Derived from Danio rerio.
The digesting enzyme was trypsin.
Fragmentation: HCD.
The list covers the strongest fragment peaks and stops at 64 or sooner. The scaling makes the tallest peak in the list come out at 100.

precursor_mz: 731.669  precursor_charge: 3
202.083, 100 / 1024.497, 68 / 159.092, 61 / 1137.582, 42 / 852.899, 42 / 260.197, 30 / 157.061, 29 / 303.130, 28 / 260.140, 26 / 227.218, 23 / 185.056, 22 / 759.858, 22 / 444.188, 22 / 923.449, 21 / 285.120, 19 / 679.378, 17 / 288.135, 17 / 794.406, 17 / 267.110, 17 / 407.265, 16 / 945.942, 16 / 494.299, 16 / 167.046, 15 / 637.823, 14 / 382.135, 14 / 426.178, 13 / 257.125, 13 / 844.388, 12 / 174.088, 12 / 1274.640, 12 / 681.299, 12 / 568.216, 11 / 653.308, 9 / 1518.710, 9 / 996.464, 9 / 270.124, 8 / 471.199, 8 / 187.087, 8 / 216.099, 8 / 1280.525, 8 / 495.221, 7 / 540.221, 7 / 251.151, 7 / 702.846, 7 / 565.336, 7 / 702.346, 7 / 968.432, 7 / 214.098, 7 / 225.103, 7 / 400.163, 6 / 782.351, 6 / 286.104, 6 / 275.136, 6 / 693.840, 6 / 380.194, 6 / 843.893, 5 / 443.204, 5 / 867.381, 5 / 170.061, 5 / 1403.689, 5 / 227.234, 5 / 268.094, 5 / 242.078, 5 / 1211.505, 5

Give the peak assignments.
260.197 y2 +LK, 407.265 y3 +F, 494.299 y4 +S, 565.336 y5 +A, 679.378 y6 +N, 794.406 y7 +D, 923.449 y8 +E, 1024.497 y9 +T, 1137.582 y10 +L, 1274.640 y11 +H, 637.823 y11^2, 1403.689 y12 +E, 702.346 y12^2, 1518.710 y13 +D, 759.858 y13^2, 852.899 y14^2 +W, 945.942 y15^2 +W, 996.464 y16^2 +T, 202.083 b2 +SN, 303.130 b3 +T, 843.893 y14-H2O^2, 844.388 y14-NH3^2, 185.056 b2-NH3, 285.120 b3-H2O, 286.104 b3-NH3, 471.199 b4-H2O, 174.088 a2, 275.136 a3, 216.099 int(NT), 251.151 int(HL), 260.140 int(TW-CO), 267.110 int(EH), 270.124 int(TW-H2O), 288.135 int(TW), 380.194 int(EHL), 382.135 int(DEH), 495.221 int(DEHL), 568.216 int(WDEH), 159.092 imm W, 702.846 y12^2 M+1

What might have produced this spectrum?
* SNTWWDEHLTEDNASFLK (0.99)